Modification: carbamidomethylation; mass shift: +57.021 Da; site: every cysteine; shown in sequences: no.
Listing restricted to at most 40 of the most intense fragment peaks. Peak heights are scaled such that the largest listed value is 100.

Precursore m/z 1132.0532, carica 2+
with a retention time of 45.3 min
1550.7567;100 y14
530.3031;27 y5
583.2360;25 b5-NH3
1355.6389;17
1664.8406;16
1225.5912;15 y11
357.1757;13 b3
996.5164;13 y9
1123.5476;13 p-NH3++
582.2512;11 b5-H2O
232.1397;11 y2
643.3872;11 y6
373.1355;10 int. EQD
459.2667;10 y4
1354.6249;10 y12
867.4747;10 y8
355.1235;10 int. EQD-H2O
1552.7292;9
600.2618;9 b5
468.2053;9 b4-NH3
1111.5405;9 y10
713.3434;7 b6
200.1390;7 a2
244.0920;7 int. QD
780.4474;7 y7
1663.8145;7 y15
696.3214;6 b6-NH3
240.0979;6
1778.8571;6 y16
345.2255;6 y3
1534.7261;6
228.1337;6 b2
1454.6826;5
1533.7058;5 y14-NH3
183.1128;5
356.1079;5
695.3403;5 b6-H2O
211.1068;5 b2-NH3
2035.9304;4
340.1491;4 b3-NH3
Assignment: QVEQDLPVENDESHIANIGR (prob. 0.99)
Modified residues: none
Formula: C94H151N29O36
Calculated mass: 2262.0877 Da
Precursor mass error: +1.9 ppm
Cleavages seen: 16 of 19
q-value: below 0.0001

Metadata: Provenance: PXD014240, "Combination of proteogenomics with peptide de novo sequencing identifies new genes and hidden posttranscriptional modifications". Derived from Sordaria macrospora. Recorded for this sample: strain: R19027 (wild type); genotype: wild type; genome: PRJNA391581; material: mycelium; time: 7 days; medium: BMM liquid medium; method: trypsin digestion, pH 8. The protein sample was treated with trypsin for digestion.